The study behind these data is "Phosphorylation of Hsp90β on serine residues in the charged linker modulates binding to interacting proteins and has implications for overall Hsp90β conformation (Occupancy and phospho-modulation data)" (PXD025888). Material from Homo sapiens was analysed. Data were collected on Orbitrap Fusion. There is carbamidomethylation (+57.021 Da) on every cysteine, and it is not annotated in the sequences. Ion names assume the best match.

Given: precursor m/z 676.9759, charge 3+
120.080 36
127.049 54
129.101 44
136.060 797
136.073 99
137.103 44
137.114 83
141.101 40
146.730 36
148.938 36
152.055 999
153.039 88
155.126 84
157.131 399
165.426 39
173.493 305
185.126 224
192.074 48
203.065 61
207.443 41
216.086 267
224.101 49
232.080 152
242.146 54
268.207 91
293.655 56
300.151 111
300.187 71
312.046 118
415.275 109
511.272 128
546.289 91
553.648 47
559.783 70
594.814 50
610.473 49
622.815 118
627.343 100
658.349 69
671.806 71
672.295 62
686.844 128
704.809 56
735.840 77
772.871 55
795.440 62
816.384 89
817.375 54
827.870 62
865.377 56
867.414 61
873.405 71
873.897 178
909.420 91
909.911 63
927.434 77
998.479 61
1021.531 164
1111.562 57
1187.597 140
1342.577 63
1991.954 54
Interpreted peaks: [(155.126, "y1 +K(+8)"), (268.207, "y2 +L"), (415.275, "y3 +F"), (795.440, "y6 +EK(+8)D"), (1021.531, "y8 +PE"), (511.272, "y8^2"), (1342.577, "y11 +GPS(ph)"), (671.806, "y11^2"), (735.840, "y13^2 +GA"), (865.377, "y16^2 +SGD"), (185.126, "b2 +LA"), (300.151, "b3 +D"), (137.114, "y1-18"), (1187.597, "y10-98"), (622.815, "y11-98^2"), (658.349, "y12-98^2"), (686.844, "y13-98^2"), (772.871, "y15-98^2"), (816.384, "y16-98^2"), (873.897, "y17-98^2"), (909.420, "y18-98^2"), (157.131, "a2"), (120.080, "immonium F"), (909.911, "y18-98^2 M+1")]
Possible sequences:
* LADSGDGAGPS(ph)PEEK(+8)DFLK(+8): 0.99
Mods: phosphorylation on S11, a heavy SILAC label on K15 and a heavy SILAC label on K19
Molecular formula: C71[13C]12H130N17[15N]4O35P
Calculated mass: 2027.9060 Da
Precursor error: -0.1 ppm
Matched intensity: 37%
Organism: Homo sapiens
Neutral mass: 2027.906 Da
Stretches of unproven order: L1-A2, S4-D6, G7-A8, G9-S11, P12-E13, E14-D16